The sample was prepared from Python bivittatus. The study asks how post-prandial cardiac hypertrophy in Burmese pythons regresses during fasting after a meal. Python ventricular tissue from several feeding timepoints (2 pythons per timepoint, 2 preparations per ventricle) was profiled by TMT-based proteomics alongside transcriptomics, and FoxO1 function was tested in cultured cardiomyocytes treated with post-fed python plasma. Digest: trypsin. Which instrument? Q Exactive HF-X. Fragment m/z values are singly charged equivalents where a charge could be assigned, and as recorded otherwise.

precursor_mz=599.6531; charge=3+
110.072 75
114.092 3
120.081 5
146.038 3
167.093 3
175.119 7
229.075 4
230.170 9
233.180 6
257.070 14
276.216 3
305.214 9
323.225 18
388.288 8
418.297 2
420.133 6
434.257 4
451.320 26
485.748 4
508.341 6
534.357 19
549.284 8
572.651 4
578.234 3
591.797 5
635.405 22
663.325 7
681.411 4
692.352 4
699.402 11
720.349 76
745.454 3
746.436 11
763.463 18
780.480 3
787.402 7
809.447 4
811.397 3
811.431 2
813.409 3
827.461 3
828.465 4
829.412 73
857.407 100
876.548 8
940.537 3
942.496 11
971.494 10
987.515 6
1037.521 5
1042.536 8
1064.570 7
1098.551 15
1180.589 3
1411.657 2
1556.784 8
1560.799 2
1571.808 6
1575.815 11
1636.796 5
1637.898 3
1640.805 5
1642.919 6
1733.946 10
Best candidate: (tmtpro)-EDGGGHIQTM(ox)K(tmtpro) (almost certain, 99%)
Mods: a TMTpro tag on the N-terminus, oxidation on M10 and a TMTpro tag on K11; Monoisotopic mass: 1795.9384 Da; Mass error: -0.5 ppm; Intensity explained: 65%; Backbone bonds with an ion: 8 of 10; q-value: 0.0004; From protein: Multiple coagulation factor deficiency protein 2 isoform X1 (MCFD2, A0A9F2WCW2); Location: 180-190; Species: Python bivittatus
Labelled peaks: 857.407: b6; 720.349: b5; 110.072: immonium H; 829.412: a6; 451.320: y1; 635.405: y3-CH4SO; 534.357: y2-CH4SO; 763.463: y4-CH4SO; 1098.551: b8; 699.402: y3; 305.214: intact tag; 549.284: b2; 876.548: y5-CH4SO; 663.325: b4; 485.748: b7(2+); 809.447: y4-H2O; 692.352: a5; 434.257: b1; 827.461: y4; 940.537: y5